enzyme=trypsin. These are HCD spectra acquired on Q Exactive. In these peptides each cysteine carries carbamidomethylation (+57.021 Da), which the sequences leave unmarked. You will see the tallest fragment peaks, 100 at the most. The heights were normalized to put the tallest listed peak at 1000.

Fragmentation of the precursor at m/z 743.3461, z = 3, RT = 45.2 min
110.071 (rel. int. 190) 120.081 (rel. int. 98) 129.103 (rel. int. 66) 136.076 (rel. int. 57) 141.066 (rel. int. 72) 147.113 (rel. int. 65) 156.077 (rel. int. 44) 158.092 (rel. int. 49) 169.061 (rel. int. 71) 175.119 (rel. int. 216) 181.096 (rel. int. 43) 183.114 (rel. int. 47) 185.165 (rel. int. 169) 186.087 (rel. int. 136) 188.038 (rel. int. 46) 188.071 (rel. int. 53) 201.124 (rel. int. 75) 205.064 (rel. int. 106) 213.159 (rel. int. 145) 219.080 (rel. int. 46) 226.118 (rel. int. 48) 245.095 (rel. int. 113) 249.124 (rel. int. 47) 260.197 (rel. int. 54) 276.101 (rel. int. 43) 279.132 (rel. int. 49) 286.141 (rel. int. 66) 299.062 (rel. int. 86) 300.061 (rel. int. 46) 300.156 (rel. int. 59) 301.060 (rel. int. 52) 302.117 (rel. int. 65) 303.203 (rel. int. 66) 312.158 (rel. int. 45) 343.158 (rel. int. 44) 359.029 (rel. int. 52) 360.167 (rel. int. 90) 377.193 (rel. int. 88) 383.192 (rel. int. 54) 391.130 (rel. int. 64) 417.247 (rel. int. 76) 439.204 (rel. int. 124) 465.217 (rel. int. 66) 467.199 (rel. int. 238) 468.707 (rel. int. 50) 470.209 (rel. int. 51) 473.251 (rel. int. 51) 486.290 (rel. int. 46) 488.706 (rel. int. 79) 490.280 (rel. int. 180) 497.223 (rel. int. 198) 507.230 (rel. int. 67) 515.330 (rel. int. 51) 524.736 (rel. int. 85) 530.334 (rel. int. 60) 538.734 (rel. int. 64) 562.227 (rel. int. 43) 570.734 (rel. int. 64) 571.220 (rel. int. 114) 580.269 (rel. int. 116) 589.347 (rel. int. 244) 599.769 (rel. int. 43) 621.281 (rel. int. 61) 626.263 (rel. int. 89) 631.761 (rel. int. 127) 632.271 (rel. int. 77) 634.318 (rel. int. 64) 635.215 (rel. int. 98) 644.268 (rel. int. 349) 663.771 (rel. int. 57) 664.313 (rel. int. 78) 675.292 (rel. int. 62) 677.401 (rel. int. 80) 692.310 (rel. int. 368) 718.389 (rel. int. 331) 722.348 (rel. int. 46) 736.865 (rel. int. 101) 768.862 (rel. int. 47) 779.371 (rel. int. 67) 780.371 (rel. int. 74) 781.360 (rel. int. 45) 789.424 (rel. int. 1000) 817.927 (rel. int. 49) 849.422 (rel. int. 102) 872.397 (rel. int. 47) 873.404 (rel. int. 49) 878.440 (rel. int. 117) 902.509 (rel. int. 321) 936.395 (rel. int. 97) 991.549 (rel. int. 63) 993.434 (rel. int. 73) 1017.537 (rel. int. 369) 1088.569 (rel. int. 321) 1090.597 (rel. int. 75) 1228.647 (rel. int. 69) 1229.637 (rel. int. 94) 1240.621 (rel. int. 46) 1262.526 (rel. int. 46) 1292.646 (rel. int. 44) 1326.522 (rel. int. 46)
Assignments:
- 175.119: y1 +R
- 377.193: y2 +W(+15.99)
- 490.280: y3 +L
- 589.347: y4 +V
- 718.389: y5 +E
- 789.424: y6 +A
- 902.509: y7 +I
- 1017.537: y8 +D
- 1088.569: y9 +A
- 768.862: y13 2+
- 186.087: b2 +AN
- 467.199: b5 +SGH
- 692.310: b8 +PGA
- 570.734: b12 2+
- 1326.522: b14 +AD
- 360.167: y2-NH3
- 473.251: y3-NH3
- 169.061: b2-NH3
- 158.092: a2
- 439.204: a5
- 664.313: a8
- 185.165: int. VL-CO
- 213.159: int. VL
- 226.118: int. PGA
- 300.156: int. ADI
- 635.215: int. PMGM(+31.99)AD
- 110.071: imm H
Sequences that fit:
  ANSGHPGAPMGM(+31.99)ADIAEVLW(+15.99)R (weak, 40%)
  another sequence or form (weak, 60%)
Observed mass: 2227.016 Da